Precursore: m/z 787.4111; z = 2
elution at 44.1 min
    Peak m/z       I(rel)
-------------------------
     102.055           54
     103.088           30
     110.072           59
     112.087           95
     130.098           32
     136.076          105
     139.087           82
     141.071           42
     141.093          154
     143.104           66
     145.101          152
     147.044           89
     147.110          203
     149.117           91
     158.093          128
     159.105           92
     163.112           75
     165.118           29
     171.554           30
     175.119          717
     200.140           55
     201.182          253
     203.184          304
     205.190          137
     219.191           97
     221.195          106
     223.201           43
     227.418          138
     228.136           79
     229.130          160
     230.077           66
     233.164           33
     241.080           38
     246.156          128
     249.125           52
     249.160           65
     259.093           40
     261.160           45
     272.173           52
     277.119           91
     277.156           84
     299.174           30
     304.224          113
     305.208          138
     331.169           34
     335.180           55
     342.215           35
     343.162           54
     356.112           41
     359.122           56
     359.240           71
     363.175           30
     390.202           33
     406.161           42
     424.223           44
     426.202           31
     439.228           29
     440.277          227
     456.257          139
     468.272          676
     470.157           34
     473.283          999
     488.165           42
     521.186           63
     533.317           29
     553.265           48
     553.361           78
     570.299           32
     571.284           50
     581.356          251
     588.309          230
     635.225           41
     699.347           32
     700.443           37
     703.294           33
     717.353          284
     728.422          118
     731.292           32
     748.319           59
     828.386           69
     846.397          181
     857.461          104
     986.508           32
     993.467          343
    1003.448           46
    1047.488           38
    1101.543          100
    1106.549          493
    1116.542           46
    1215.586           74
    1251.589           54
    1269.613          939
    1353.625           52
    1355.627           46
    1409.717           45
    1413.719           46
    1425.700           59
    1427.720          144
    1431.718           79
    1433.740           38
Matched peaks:
175.119,y1
246.156,y2
359.240,y3
473.283,y4
588.309,y5
717.353,y6
846.397,y7
993.467,y8
1106.549,y9
468.272,b1
581.356,b2
728.422,b3
857.461,b4
986.508,b5
1101.543,b6
1215.586,b7
158.093,y1-NH3
229.130,y2-NH3
342.215,y3-NH3
456.257,y4-NH3
570.299,y5-H2O
571.284,y5-NH3
699.347,y6-H2O
828.386,y7-H2O
440.277,a1
553.361,a2
200.140,int NL-CO
228.136,int NL
230.077,int DN
233.164,int LF-CO
241.080,int EE-H2O
249.125,int FE-CO
259.093,int EE
261.160,int LF
277.119,int FE
299.174,int NLA
343.162,int DNL
359.122,int EDN
390.202,int LFE
406.161,int FEE
488.165,int EEDN
521.186,int FEED
102.055,immonium E
112.087,immonium R-NH3
136.076,immonium Y
ID: (itraq8)-YLFEEDNLAR
ID confidence: 99%
Modified residues: an iTRAQ 8-plex tag on the N-terminus
Chemical formula: C64[13C]7H108N17[15N]O22
Calculated monoisotopic mass: 1572.8091 Da
Precursor mass error: -0.9 ppm
Backbone bonds with an ion: 9 of 9
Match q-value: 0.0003
Observed mass: 1572.808 Da
Order taken from the database: none

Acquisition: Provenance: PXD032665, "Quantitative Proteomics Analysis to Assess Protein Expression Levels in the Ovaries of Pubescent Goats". Taxon: Capra hircus. Experimental condition: strain: Anhui white goat; material: ovary; itraq mix: prepubertal and pubertal ovaries. Enzymatic digestion was performed using trypsin. The experiment used Q Exactive HF as its mass spectrometer.